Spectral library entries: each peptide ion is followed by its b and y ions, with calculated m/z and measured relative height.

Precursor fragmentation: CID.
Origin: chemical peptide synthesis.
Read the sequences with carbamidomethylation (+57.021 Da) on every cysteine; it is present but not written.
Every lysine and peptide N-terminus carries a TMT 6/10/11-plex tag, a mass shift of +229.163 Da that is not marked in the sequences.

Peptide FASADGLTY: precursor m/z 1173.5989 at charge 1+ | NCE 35
377.2386 8 b1
448.2757 13 b2
535.3077 15 b3
606.3448 12 b4
721.3718 100 b5
778.3933 43 b6
891.4774 71 b7
992.5250 53 b8

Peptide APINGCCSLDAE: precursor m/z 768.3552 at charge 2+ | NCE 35
219.0975 2 y2
301.2073 96 b1
334.1245 18 y3
398.2601 2 b2
447.2086 8 y4
511.3441 100 b3
534.2406 8 y5
625.3871 39 b4
682.4086 14 b5
842.4392 37 b6
854.3019 6 y7
911.3234 18 y8
1002.4698 27 b7
1025.3663 53 y9
1089.5018 24 b8
1202.5859 53 b9
1235.5031 80 y11
1317.6129 31 b10
1388.6500 2 b11

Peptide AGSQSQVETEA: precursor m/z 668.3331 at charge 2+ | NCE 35
219.0975 6 y2
301.2073 4 b1
320.1452 27 y3
358.2288 6 b2
445.2608 8 b3
449.1878 29 y4
548.2562 31 y5
573.3194 24 b4
660.3514 69 b5
763.3469 12 y7
788.4100 73 b6
887.4784 100 b7
891.4054 2 y8
978.4374 4 y9
1016.5210 96 b8
1035.4589 4 y10
1117.5687 41 b9

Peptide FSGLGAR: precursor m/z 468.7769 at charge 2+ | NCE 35
175.1190 52 y1
246.1561 3 y2
303.1775 38 y3
377.2386 34 b1
416.2616 6 y4
464.2707 3 b2
473.2831 6 y5
521.2921 33 b3
560.3151 55 y6
634.3762 79 b4
691.3976 97 b5
762.4348 100 b6

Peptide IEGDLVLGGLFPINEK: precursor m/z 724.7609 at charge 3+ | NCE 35
343.2543 3 b1
376.2757 27 y1
415.2527 28 y5(2+)
472.2969 2 b2
488.7869 19 y6(2+)
505.3183 5 y2
545.3289 2 y7(2+)
573.8397 4 y8(2+)
602.3504 6 y9(2+)
619.3613 13 y3
644.3453 1 b4
658.8924 6 y10(2+)
708.4266 4 y11(2+)
732.4453 3 y4
757.4293 3 b5
764.9686 1 y12(2+)
822.4821 2 y13(2+)
829.4981 100 y5
850.9929 13 y14(2+)
856.4977 10 b6
969.5818 5 b7
976.5665 20 y6
1026.6033 3 b8
1083.6248 12 b9
1196.7089 10 b10
1203.6935 2 y9
1343.7772 12 b11

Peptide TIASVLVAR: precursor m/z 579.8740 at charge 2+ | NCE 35
175.1190 19 y1
246.1561 5 y2
331.2179 40 b1
345.2245 6 y3
444.3019 27 b2
458.3085 13 y4
515.3391 27 b3
557.3770 13 y5
602.3711 23 b4
644.4090 30 y6
701.4395 82 b5
715.4461 64 y7
814.5236 100 b6
828.5302 76 y8
913.5920 53 b7
984.6291 42 b8

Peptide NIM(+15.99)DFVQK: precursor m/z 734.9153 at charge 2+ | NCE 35
344.2131 26 b1
375.7392 2 y4(2+)
376.2757 33 y1
457.2972 24 b2
504.3343 24 y2
506.7704 3 y6(2+)
603.4027 17 y3
604.3326 13 b3
719.3596 71 b4
750.4711 100 y4
865.4981 15 y5
866.4280 17 b5
965.4964 13 b6
1012.5335 12 y6
1093.5549 9 b7
1125.6176 7 y7

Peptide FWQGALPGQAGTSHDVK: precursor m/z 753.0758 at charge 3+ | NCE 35
364.2186 9 y4(2+)
376.2757 18 y1
377.2386 9 b1
407.7346 6 y5(2+)
458.2585 2 y6(2+)
475.3441 30 y2
486.7692 6 y7(2+)
522.2878 8 y8(2+)
563.3179 11 b2
586.3171 2 y9(2+)
590.3711 30 y3
614.8278 3 y10(2+)
663.3542 86 y11(2+)
691.3765 16 b3
719.8962 9 y12(2+)
727.4300 36 y4
783.9255 16 y14(2+)
814.4620 17 y5
819.4351 36 b5
834.4282 7 b14(2+)
847.9548 9 y15(2+)
891.9417 24 b15(2+)
915.5097 9 y6
932.5192 100 b6
940.9944 5 y16(2+)
941.4759 18 b16(2+)
972.5312 17 y7
1029.5719 2 b7
1043.5682 13 y8
1086.5934 3 b8
1171.6268 1 y9
1214.6520 6 b9
1228.6483 2 y10
1285.6891 5 b10
1325.7010 10 y11
1342.7106 2 b11
1443.7582 2 b12
1530.7903 2 b13

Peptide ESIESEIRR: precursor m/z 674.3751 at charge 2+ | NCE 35
331.2201 6 y2
359.2128 15 b1
444.3041 12 y3
446.2448 6 b2
495.2724 12 y8(2+)
559.3289 14 b3
573.3467 6 y4
587.3193 27 b8(2+)
688.3715 32 b4
775.4035 3 b5
789.4213 5 y6
902.5054 3 y7
904.4461 35 b6
989.5374 15 y8
1017.5302 11 b7
1173.6312 100 b8

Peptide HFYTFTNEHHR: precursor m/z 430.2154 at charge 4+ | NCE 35
175.1190 19 y1
184.1182 2 b1(2+)
225.1220 7 y3(2+)
257.6524 4 b2(2+)
289.6433 2 y4(2+)
312.1779 10 y2
314.1510 2 y7(3+)
339.1841 14 b3(2+)
346.6648 2 y5(2+)
347.8335 4 y8(3+)
367.2291 35 b1
389.7079 4 b4(2+)
397.1886 100 y6(2+)
402.1880 15 y9(3+)
449.2368 10 y3
451.2108 6 y10(3+)
463.2421 9 b5(2+)
469.5612 5 b9(3+)
470.7228 17 y7(2+)
513.7659 5 b6(2+)
514.2975 21 b2
515.2475 17 b10(3+)
521.2466 79 y8(2+)
570.7874 7 b7(2+)
578.2794 3 y4
602.7783 20 y9(2+)
635.3087 5 b8(2+)
676.3126 2 y10(2+)
677.3608 4 b3
692.3223 2 y5
703.8382 3 b9(2+)
778.4086 1 b4
793.3700 2 y6

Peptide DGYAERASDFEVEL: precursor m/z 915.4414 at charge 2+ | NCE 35
345.1971 13 b1
402.2186 2 b2
540.2696 3 b8(2+)
565.2819 5 b3
597.7855 89 y10(2+)
636.3190 7 b4
671.3173 10 b10(2+)
735.8386 80 b11(2+)
765.3616 12 b5
785.3727 44 b12(2+)
838.3829 1 y7
849.8940 100 b13(2+)
1065.5211 5 y9
1079.5319 1 b8
1194.5588 10 b9
1265.6008 3 y11
1341.6273 1 b10
1428.6642 1 y12
1470.6698 4 b11
1485.6857 11 y13
1569.7383 2 b12